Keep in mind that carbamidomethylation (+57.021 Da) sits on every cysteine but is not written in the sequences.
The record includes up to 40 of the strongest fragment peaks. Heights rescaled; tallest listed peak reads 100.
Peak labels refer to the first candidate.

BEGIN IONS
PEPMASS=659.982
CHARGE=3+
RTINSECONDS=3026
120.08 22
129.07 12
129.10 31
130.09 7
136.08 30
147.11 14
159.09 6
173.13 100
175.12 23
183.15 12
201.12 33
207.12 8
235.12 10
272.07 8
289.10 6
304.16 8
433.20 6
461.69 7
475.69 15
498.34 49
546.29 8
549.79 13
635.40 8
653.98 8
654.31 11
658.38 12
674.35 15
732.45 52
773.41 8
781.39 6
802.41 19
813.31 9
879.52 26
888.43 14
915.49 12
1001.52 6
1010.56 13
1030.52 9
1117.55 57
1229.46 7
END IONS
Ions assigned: 175.12 -> y1, 498.34 -> y4, 635.40 -> y5, 732.45 -> y6, 879.52 -> y7, 1010.56 -> y8, 781.39 -> y12^2+, 289.10 -> b2, 272.07 -> b2-NH3, 813.31 -> b6-H2O, 475.69 -> b7-H2O^2+, 1229.46 -> b9-NH3, 653.98 -> p-H2O^3+, 654.31 -> p-NH3^3+, 120.08 -> imm(F), 159.09 -> imm(W)
Hits:
#1 QCQNWNHMFPHPIIR	0.99
Modifications: only the fixed ones; Monoisotopic mass: 1976.9250 Da; Bonds covered: 8 of 14; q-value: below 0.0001; Protein: Prothrombin (f2, A0A8C4GZK5); Taxon: Dicentrarchus labrax
Another precursor seems to contribute: YGPLDDPSVVEK (2+, m/z 659.83): 147.11 -> y1, 658.38 -> y6, 773.41 -> y7, 888.43 -> y8, 1001.52 -> y9

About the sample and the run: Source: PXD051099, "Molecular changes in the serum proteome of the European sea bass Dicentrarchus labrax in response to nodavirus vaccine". The biological material was derived from Dicentrarchus labrax. Experimental condition: material: blood serum. Enzymatic digestion was performed using trypsin. MS instrument: Orbitrap Exploris 480.